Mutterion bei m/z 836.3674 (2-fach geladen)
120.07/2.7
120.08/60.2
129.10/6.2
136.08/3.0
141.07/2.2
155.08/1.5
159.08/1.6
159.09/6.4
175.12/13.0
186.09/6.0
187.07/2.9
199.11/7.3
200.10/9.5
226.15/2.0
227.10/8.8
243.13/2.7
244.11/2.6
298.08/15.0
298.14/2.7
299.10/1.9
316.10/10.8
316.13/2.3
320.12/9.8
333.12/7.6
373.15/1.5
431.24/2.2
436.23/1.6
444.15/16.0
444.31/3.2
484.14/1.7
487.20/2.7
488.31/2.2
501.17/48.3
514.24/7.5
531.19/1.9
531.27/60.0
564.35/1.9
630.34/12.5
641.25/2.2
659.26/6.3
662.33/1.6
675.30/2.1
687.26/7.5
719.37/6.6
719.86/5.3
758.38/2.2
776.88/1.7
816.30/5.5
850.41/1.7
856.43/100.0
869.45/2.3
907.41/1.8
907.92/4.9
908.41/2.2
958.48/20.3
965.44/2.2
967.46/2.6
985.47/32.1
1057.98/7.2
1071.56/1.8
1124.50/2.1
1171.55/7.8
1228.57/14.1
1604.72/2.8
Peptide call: C(+39.99)TAQGWEPEVPC(+57.02)VR
Match confidence: favoured, 70%
Runners-up: other (outside chance, 30%)
Observed mass: 1670.720 Da
Peak labels:
- immonium W, 159.09
- y1, 175.12
- int. QG, 186.09
- int. EP-CO, 199.11
- int. AQ, 200.10
- int. EP, 227.10
- int. GW, 244.11
- b3-H2O, 298.08
- b3, 316.10
- int. WE, 316.13
- int. GWE, 373.15
- b4, 444.15
- b5, 501.17
- y4-NH3, 514.24
- y4, 531.27
- y5, 630.34
- a6, 659.26
- b6, 687.26
- b7, 816.30
- y7, 856.43
- y8-H2O, 967.46
- y8, 985.47
- y9, 1171.55
- y10, 1228.57

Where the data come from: Proteins were cut into peptides with trypsin. Acquisition instrument: Q Exactive Plus.